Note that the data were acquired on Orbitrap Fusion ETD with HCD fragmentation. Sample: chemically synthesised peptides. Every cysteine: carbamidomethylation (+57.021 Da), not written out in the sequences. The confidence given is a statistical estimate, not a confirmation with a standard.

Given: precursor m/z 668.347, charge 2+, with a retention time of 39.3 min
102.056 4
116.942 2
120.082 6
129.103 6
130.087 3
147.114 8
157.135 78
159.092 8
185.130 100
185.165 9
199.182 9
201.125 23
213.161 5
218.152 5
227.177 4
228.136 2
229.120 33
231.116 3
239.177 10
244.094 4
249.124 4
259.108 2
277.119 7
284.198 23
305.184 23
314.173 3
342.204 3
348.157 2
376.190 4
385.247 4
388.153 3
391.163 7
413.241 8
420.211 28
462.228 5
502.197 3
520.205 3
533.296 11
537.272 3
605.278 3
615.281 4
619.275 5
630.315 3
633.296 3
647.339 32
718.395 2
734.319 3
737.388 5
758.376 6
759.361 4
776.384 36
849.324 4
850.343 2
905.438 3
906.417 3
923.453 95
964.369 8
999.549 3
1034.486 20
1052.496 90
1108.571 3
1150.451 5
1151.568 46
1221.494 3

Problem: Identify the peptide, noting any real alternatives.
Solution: ALVEFENIDSAK 0.99

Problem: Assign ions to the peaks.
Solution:
185.130: b2
923.453: y8
1052.496: y9
157.135: a2
1151.568: y10
776.384: y7
229.120: int. VE
647.339: y6
420.211: y4
284.198: b3
201.125: y2-NH3
305.184: y3
1034.486: y9-H2O
533.296: y5
185.165: int. LV-CO
413.241: b4
147.114: y1
277.119: int. EF
391.163: int. FEN
758.376: y7-H2O
120.082: imm. F
129.103: y1-H2O
213.161: int. LV
462.228: y8(2+)
218.152: y2
376.190: int. VEF
249.124: int. EF-CO
102.056: imm. E
759.361: y7-NH3
385.247: a4
244.094: int. EN
905.438: y8-H2O
630.315: y6-NH3
520.205: int. EFEN
130.087: y1-NH3
342.204: int. LVE
259.108: int. EF-H2O
228.136: int. NI

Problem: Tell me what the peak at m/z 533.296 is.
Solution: You are looking at y5 at m/z 533.296, which corresponds to the last 5 residues (IDSAK), charge 1+.